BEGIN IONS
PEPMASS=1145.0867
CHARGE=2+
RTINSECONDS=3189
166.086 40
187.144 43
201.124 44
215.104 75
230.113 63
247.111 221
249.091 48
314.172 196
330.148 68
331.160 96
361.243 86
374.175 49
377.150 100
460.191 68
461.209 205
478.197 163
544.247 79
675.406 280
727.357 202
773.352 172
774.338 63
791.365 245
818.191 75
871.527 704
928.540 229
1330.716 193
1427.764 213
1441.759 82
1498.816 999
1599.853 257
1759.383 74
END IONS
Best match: DVVM(ox)TQTPASVSE(cam)PVGGTVTIK (less likely, 35%) / something else (more likely than not, 65%)
Neutral mass: 2288.159 Da
Labelled peaks: y15 at 1498.82, y9 at 871.53, y7 at 675.41, y16 at 1599.85, b7 at 791.37, internal-VM(ox) at 247.11, b4 at 461.21, b3 at 314.17, y13 at 1330.72, b7-H2O at 773.35, internal-M(ox)TQT at 478.20, internal-M(ox)TQ at 377.15, internal-TQT at 331.16, y3 at 361.24, b5-H2O at 544.25, b2 at 215.10, b7-NH3 at 774.34, internal-TQ at 230.11, internal-M(ox)T at 249.09, internal-TV at 201.12

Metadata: Organism(s): Homo sapiens. Sample conditions: strain: THP-1; material: nuclear lysate; treatment: anti-QKI5 immunoprecipitation. The protease used was trypsin. MS/MS on Q Exactive, fragmentation by HCD.